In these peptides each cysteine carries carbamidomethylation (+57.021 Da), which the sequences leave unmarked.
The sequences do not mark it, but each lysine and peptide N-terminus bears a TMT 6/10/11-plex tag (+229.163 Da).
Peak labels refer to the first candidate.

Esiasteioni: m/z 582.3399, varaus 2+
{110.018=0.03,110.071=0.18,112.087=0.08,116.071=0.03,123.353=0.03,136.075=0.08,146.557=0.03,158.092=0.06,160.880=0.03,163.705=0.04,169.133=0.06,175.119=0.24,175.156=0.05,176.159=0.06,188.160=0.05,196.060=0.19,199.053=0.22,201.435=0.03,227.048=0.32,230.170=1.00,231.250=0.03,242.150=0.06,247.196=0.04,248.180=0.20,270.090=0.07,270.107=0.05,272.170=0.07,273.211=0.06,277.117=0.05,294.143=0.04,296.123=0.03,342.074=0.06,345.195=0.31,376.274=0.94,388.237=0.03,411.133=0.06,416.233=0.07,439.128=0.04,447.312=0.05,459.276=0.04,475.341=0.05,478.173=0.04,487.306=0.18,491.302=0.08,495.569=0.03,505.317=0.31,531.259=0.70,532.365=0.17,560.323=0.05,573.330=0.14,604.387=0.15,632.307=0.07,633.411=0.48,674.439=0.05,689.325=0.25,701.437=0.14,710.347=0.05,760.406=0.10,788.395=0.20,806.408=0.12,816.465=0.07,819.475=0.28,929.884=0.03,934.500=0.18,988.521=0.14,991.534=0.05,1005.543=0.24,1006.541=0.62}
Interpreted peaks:
376.274  y1
475.341  y2
532.365  y3
633.411  y4
819.475  y6
345.195  b1
416.233  b2
531.259  b3
632.307  b4
689.325  b5
788.395  b6
388.237  a2
760.406  a6
573.330  precursor-H2O^2
230.170  tag ion
Ranked matches: {"DADTGVK": "99%"}
Modified residues: only the fixed ones
Chemical formula: C44[13C]8H88N10[15N]2O17
Calculated mass: 1162.6599 Da
Intensity explained: 47%
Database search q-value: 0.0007
From protein: TOG domain-containing protein (CHLRE_01g015600v5, A0A2K3E5R0)

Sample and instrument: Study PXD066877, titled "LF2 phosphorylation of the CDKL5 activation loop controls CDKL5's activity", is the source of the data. Sample from Chlamydomonas reinhardtii. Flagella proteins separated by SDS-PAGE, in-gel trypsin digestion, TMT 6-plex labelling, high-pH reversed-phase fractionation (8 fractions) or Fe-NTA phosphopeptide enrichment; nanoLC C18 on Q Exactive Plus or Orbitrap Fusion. Recorded for this sample: method: TMT 6-plex, Q Exactive Plus. Proteolytic enzyme: trypsin. Note that fragmentation was by HCD.